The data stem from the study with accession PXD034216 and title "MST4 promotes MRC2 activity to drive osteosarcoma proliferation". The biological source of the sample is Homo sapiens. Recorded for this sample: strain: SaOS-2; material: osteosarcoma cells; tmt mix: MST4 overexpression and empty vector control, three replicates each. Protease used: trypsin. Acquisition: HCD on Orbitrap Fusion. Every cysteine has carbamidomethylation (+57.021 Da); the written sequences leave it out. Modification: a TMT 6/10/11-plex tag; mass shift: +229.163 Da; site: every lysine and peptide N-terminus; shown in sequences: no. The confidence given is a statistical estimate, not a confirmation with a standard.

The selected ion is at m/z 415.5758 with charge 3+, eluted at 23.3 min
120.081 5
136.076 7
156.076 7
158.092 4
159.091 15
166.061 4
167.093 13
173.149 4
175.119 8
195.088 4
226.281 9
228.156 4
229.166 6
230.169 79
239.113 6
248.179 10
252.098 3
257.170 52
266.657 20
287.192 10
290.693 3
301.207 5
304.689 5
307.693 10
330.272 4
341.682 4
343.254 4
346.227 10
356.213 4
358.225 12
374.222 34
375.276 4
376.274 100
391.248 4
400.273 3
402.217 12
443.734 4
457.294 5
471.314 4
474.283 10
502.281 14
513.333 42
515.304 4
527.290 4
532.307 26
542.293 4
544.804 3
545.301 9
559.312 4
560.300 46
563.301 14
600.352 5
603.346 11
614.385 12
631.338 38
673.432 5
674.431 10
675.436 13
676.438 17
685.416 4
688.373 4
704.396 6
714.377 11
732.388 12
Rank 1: GSWATHK
Match probability: 0.99
Chemical formula: C51[13C]8H91N13[15N]2O14; Precursor mass error: -1.9 ppm; Backbone bonds with an ion: 6 of 6; From protein: Methionine aminopeptidase 1 (METAP1, P53582); Residues: 43-49; Precursor neutral mass: 1243.706 Da; Residues whose order the peaks leave open: none
Fragment ions: 159.091 (imm. W), 230.169 (tag ion), 239.113 (internal TH), 257.170 (y2++), 287.192 (b1), 307.693 (y3++), 346.227 (a2), 356.213 (b2-H2O), 374.222 (b2), 376.274 (y1), 513.333 (y2), 532.307 (a3), 542.293 (b3-H2O), 560.300 (b3), 603.346 (a4), 614.385 (y3), 631.338 (b4), 685.416 (y4), 704.396 (a5), 714.377 (b5-H2O), 732.388 (b5)